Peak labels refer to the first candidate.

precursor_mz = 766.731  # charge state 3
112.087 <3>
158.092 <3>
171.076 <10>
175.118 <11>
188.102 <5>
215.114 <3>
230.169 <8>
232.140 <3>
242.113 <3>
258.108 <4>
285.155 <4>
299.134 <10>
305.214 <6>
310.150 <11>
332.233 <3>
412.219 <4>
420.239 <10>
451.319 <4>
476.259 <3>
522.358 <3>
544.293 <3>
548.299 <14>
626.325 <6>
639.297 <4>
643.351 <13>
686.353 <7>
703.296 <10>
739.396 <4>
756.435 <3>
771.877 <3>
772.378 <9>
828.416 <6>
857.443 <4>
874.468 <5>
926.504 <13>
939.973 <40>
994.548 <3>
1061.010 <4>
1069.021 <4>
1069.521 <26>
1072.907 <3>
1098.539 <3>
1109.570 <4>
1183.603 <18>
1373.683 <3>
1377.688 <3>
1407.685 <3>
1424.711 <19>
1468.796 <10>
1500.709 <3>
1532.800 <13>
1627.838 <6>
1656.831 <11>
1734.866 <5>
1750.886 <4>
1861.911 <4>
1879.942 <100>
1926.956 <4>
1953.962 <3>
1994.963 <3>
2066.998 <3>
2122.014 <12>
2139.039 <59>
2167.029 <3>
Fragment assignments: 175.118: y_1 +R | 232.140: y_2 +G | 643.351: y_6 | 756.435: y_7 +L | 926.504: y_9 +P[Oxidation]G | 1183.603: y_12 +P[Oxidation]GS | 1424.711: y_15 +P[Oxidation]GA | 1750.886: y_18 +P[Oxidation]GR | 939.973: y_20^2 +GA | 420.239: b_1 +[TMTpro]-D | 548.299: b_3 +GA | 874.468: b_6 +P[Oxidation]GR | 771.877: b_14^2 | 828.416: b_15^2 +L | 1953.962: b_18 +P[Oxidation]GQ | 158.092: y_1-17 | 215.114: y_2-17 | 626.325: y_6-17 | 1407.685: y_15-17 | 1861.911: y_20-17 | 857.443: b_6-17 | 1098.539: b_9-17 | 242.113: internal GAP[Oxidation] | 258.108: internal P[Oxidation]GS | 299.134: internal P[Oxidation]GQ | 412.219: internal LP[Oxidation]GQ | 112.087: imm. R-17 | 305.214: whole tag
Best hit: [TMTpro]-DGAP[Oxidation]GRP[Oxidation]GAP[Oxidation]GSP[Oxidation]GLP[Oxidation]GQIGR
Match probability: 70%
Not ruled out: nothing close
Neutral mass: 2297.171 Da

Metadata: The sample under study is from Mus musculus. For digestion, trypsin was used. MS instrument: Orbitrap Fusion Lumos.